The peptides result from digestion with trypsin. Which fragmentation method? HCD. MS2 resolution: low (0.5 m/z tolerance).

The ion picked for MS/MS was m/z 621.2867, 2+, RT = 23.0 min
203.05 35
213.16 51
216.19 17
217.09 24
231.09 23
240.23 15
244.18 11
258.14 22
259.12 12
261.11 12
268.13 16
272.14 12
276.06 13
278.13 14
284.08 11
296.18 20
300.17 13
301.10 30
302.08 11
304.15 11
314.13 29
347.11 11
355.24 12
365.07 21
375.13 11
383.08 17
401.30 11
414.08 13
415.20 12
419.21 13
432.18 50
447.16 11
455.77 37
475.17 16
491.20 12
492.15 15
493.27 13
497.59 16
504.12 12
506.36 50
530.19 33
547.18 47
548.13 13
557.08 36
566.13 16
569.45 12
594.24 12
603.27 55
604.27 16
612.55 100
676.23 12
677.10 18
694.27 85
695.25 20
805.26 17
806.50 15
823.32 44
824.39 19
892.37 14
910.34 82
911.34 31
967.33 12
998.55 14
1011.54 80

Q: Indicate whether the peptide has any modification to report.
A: No, none.

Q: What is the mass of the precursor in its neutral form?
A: The calculation (m/z − 1.00728) × 2 returns 1240.559 Da.

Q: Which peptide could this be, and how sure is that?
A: ETTSEFDREK
Confidence: near certain

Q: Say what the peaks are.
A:
612.55 → parent-H2O 2+
694.27 → y5
910.34 → y7
1011.54 → y8
506.36 → y8 2+
432.18 → y3
547.18 → y4
823.32 → y6
455.77 → y7 2+
557.08 → y9 2+
203.05 → a2
530.19 → b5-H2O or y4-NH3
911.34 → y7 13C
314.13 → b3-H2O
231.09 → b2
824.39 → y6 13C
892.37 → y7-H2O
276.06 → y2
419.21 → b4
676.23 → y5-H2O
304.15 → a3

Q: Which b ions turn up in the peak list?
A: b2 and b4.

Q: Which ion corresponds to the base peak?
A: m/z 612.55 is parent-H2O 2+: the whole peptide after loss of water.

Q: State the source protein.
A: Chaperonin GroEL (groEL, P28598), residues 353 to 362.

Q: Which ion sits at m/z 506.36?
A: m/z 506.36, ion y8 2+, the last 8 residues (TSEFDREK), charge 2+.